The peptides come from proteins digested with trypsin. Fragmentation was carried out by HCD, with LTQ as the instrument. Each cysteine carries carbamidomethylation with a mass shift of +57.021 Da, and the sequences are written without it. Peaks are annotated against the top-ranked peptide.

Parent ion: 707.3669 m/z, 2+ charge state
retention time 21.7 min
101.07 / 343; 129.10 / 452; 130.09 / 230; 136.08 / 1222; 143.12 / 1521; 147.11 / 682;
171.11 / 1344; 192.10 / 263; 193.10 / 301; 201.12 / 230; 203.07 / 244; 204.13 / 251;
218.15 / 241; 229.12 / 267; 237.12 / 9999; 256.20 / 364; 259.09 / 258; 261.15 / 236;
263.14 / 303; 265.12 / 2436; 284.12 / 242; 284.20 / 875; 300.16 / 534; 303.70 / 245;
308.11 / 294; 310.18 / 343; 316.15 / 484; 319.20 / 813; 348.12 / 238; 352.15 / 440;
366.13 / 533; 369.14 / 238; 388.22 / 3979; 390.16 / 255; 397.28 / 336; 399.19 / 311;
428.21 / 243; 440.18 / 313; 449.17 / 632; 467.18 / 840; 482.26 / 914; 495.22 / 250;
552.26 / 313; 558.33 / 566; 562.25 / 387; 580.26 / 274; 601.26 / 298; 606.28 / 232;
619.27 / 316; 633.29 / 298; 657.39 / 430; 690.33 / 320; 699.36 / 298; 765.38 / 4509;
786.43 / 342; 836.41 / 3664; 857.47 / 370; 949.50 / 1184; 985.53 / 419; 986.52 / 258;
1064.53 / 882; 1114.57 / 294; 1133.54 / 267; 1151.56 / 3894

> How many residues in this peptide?
It contains 15 residues.

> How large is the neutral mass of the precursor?
1412.719 Da, from (m/z − 1.00728) × 2.

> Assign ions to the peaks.
129.10 is y1-H2O; 130.09 is y1-NH3; 143.12 is a2; 147.11 is y1; 171.11 is b2; 204.13 is y2; 300.16 is b3; 388.22 is y4; 657.39 is y7; 786.43 is y8; 857.47 is y9; 985.53 is y11; 1114.57 is y12

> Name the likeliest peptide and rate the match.
1. AVEEGAAEVGIPSGK (high)
Likely also present: TYSDLAGPEYTAK, 2+, precursor 708.34. Ions: 218.15 is y2; 265.12 is b2; 319.20 is y3; 352.15 is b3; 467.18 is b4; 482.26 is y4; 580.26 is b5; 765.38 is y7; 836.41 is y8; 949.50 is y9; 1064.53 is y10; 1151.56 is y11